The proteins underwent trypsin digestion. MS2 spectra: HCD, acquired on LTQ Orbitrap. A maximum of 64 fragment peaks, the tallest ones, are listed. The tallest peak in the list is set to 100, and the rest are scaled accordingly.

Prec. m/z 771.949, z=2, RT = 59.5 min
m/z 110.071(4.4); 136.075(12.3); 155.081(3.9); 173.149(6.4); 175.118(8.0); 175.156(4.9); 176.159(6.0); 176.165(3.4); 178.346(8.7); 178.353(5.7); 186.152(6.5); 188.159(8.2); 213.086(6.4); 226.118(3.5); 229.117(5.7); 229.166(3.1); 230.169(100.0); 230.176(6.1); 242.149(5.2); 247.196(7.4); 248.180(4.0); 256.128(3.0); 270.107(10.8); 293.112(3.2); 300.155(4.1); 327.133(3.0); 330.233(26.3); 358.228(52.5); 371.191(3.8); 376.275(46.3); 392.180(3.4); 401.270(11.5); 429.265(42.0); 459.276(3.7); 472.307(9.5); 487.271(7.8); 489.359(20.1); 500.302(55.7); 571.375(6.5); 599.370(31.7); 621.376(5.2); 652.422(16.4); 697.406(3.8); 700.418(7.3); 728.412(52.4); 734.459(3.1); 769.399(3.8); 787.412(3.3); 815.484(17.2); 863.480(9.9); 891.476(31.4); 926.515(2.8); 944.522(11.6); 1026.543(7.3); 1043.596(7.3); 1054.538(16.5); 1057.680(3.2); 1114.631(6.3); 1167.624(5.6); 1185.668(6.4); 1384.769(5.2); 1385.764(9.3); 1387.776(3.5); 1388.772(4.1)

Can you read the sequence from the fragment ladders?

A neutral mass of 1541.883 Da follows from the precursor at m/z 771.949 with charge 2+.

y ions read from the C-terminal end; the starting point is water plus a proton (19.018):
y1 376.275: +357.257 = K(+229.16)
y2 489.359: +113.084 = L/I
y3 652.422: +163.063 = Y
y4 815.484: +163.062 = Y
y5 944.522: +129.038 = E
y6 1043.596: +99.074 = V
y7 1114.631: +71.035 = A
y8 1185.668: +71.037 = A
Beyond the last y ion, up to the whole peptide (MH+): 357.22 = Q with the terminal +229.16

Beginning at a proton (1.007), read the b ions from the N-terminus:
b1 358.228: +357.221 = Q with the terminal +229.16
b2 429.265: +71.037 = A
b3 500.302: +71.037 = A
b4 599.370: +99.068 = V
b5 728.412: +129.042 = E
b6 891.476: +163.064 = Y
b7 1054.538: +163.062 = Y
b8 1167.624: +113.086 = L/I
Last b ion to whole peptide (MH+, less water): 357.26 = K(+229.16)

The assignment is [+229.1629]-QAAVEYYIK[+229.1629], and calculation gives its mass as 1541.886 Da. Caveat: nothing in these steps tells L from I.

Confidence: 0.99
Fragment annotation: immonium Y 136.075, int. VE 229.117, intact tag 230.169, int. AAV 242.149, int. EY 293.112, int. AVE 300.155, int. YY 327.133, a1 330.233, b1 358.228, int. AAVE 371.191, y1 376.275, int. VEY 392.180, a2 401.270, b2 429.265, a3 472.307, y2 489.359, b3 500.302, a4 571.375, b4 599.370, y3 652.422, a5 700.418, b5 728.412, y4 815.484, a6 863.480, b6 891.476, y5-18 926.515, y5 944.522, a7 1026.543, y6 1043.596, b7 1054.538, y7 1114.631, b8 1167.624, y8 1185.668